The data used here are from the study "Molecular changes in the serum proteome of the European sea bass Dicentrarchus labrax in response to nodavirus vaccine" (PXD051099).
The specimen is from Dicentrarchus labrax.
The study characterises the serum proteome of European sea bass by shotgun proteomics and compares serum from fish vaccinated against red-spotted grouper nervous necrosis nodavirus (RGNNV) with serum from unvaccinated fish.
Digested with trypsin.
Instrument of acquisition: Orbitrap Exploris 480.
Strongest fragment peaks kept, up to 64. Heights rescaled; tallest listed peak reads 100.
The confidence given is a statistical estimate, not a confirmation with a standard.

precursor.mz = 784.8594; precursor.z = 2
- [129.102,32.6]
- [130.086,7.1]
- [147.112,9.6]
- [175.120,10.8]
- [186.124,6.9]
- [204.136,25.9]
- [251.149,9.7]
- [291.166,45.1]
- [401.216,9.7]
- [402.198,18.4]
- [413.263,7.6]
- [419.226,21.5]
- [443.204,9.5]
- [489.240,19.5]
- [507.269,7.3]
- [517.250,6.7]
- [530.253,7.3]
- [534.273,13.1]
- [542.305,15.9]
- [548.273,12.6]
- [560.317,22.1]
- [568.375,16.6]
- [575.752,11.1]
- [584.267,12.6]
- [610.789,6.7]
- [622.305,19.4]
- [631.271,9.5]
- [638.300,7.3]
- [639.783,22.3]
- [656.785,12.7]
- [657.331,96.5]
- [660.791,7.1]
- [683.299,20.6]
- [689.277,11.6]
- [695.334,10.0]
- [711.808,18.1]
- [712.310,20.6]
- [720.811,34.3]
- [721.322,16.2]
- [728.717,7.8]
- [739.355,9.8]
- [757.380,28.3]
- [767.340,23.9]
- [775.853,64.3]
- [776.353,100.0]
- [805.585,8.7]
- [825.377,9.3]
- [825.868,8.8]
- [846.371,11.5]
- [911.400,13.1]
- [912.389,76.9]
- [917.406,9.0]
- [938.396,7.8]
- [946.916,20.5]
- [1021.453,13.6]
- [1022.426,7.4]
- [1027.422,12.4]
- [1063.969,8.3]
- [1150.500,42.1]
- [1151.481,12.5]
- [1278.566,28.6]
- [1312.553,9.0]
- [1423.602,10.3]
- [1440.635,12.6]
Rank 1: KQREN(deam)GC(cam)FEQSGK
Posterior probability: 99%
Chemical formula: C63H101N21O24S
Theoretical neutral mass: 1567.7049 Da
Error: -0.4 ppm
Backbone bonds with an ion: 11 of 12
Measured neutral mass: 1567.704 Da
Residues the ladder does not order: G6-C7
Ions assigned:
- [129.102,32.6] y1-H2O
- [130.086,7.1] y1-NH3
- [147.112,9.6] y1
- [175.120,10.8] unknown
- [186.124,6.9] y2-H2O
- [204.136,25.9] y2
- [251.149,9.7] unknown
- [291.166,45.1] y3
- [401.216,9.7] y4-H2O
- [402.198,18.4] y4-NH3
- [413.263,7.6] b3
- [419.226,21.5] y4
- [443.204,9.5] unknown
- [489.240,19.5] unknown
- [507.269,7.3] unknown
- [517.250,6.7] unknown
- [530.253,7.3] y5-H2O
- [534.273,13.1] unknown
- [542.305,15.9] b4
- [548.273,12.6] y5
- [560.317,22.1] unknown
- [568.375,16.6] unknown
- [575.752,11.1] b9 2+
- [584.267,12.6] unknown
- [610.789,6.7] unknown
- [622.305,19.4] unknown
- [631.271,9.5] b10-NH3 2+
- [638.300,7.3] unknown
- [639.783,22.3] b10 2+
- [656.785,12.7] y11 2+
- [657.331,96.5] b5
- [660.791,7.1] unknown
- [683.299,20.6] b11 2+
- [689.277,11.6] unknown
- [695.334,10.0] y6
- [711.808,18.1] b12 2+
- [712.310,20.6] y12-NH3 2+
- [720.811,34.3] y12 2+
- [721.322,16.2] unknown
- [728.717,7.8] unknown
- [739.355,9.8] unknown
- [757.380,28.3] unknown
- [767.340,23.9] unknown
- [775.853,64.3] parent-H2O 2+
- [776.353,100.0] parent-NH3 2+
- [805.585,8.7] unknown
- [825.377,9.3] unknown
- [825.868,8.8] unknown
- [846.371,11.5] unknown
- [911.400,13.1] unknown
- [912.389,76.9] y8
- [917.406,9.0] unknown
- [938.396,7.8] unknown
- [946.916,20.5] unknown
- [1021.453,13.6] b8
- [1022.426,7.4] unknown
- [1027.422,12.4] y9
- [1063.969,8.3] unknown
- [1150.500,42.1] b9
- [1151.481,12.5] unknown
- [1278.566,28.6] b10
- [1312.553,9.0] y11
- [1423.602,10.3] y12-NH3
- [1440.635,12.6] y12